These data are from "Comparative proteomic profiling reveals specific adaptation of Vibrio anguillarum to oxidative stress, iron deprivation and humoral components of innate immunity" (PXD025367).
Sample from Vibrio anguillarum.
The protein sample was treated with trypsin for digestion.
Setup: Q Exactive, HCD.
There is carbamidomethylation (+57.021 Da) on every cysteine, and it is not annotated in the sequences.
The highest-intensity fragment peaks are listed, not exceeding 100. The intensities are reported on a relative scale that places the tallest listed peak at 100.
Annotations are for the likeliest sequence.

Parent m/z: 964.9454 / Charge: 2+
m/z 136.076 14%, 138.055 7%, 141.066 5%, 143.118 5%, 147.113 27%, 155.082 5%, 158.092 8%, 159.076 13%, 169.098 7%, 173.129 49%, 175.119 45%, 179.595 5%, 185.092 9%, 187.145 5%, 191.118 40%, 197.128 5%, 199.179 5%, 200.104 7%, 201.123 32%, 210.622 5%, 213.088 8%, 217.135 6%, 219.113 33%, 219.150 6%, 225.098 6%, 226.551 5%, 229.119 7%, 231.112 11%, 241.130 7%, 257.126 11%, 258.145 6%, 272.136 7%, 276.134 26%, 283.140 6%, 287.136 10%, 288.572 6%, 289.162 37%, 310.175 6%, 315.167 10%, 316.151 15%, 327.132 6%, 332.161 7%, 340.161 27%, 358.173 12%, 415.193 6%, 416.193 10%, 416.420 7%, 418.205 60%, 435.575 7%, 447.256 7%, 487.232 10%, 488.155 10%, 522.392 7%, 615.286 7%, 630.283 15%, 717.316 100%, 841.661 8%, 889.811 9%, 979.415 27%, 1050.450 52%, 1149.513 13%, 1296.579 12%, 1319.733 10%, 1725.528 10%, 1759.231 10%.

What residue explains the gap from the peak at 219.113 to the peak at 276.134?
Gap of 57.021 observed, consistent with residue mass 57.021 for glycine (G).

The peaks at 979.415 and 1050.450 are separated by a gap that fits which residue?
Taking the difference yields 71.035, in agreement with alanine (A), residue mass 71.037.

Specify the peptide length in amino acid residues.
18 residues in total.

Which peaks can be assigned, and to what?
GT-H2O internal at 141.066, y1-NH3 at 158.092, GT internal at 159.076, y1 at 175.119, SP internal at 185.092, a2 at 191.118, AQ internal at 200.104, PD internal at 213.088, b2 at 219.113, GAQ internal at 257.126, y2-NH3 at 272.136, b3 at 276.134, AGTG internal at 287.136, y2 at 289.162, TGAQ internal at 358.173, b5-H2O at 416.193, y3 at 418.205, b6-H2O at 487.232, b7-H2O at 615.286, y5 at 630.283, y6 at 717.316, y8 at 979.415, y9 at 1050.450, y10 at 1149.513, y11 at 1296.579

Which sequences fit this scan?
FAGTGAQFVAFDSPDENR [very high, 99%]

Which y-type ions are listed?
y1, y2, y3, y5, y6, y8, y9, y10 and y11.